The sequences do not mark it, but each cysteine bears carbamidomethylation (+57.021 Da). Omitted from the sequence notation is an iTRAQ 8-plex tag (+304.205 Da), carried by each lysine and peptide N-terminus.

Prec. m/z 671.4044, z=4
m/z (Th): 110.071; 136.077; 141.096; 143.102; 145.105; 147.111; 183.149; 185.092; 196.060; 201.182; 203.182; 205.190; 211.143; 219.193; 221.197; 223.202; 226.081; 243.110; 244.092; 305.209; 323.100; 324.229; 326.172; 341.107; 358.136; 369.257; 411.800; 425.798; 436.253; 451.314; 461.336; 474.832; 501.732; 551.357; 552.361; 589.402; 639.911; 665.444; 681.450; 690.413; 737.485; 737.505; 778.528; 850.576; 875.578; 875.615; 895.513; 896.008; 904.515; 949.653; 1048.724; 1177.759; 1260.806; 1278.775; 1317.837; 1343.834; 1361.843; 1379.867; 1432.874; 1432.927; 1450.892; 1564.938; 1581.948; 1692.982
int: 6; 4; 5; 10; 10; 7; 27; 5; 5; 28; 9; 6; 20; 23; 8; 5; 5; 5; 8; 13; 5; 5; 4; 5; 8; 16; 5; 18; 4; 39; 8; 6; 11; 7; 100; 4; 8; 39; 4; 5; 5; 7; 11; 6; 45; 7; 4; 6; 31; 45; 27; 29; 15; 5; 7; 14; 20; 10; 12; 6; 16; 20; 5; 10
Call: KLVVETTANQDPLITK
How sure: 99%
Modified residues: only the fixed ones | Molecular formula: C99[13C]21H208N29[15N]3O35 | Monoisotopic mass: 2681.6095 Da | Mass error: -7.8 ppm | Source protein: Superoxide dismutase (Ahy_A10g048729, A0A445B5S3) | Protein's organism: Arachis hypogaea
Fragment ions:
int PL-CO 183.15
int PL 211.14
int QD 244.09
intact tag 305.21
b1^2 369.26
b2^2 425.80
y1 451.31
y2 552.36
b6^2 639.91
y3 665.44
b1 737.51
y4 778.53
y5 875.58
b11-H2O^2 895.51
b11-NH3^2 896.01
b11^2 904.52
b3 949.65
b4 1048.72
b5 1177.76
b6-H2O 1260.81
b7-H2O 1361.84
b7 1379.87
b8-H2O 1432.87
b8 1450.89
b9 1564.94
b10 1692.98

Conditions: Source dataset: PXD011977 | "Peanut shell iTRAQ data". The sample is from Arachis hypogaea. Recorded for this sample: run type: fraction series; material: shell; extract: high-pH reversed-phase peptide fraction; itraq channels: mixed treatment conditions. The peptides come from proteins digested with trypsin. Measured on TripleTOF 5600.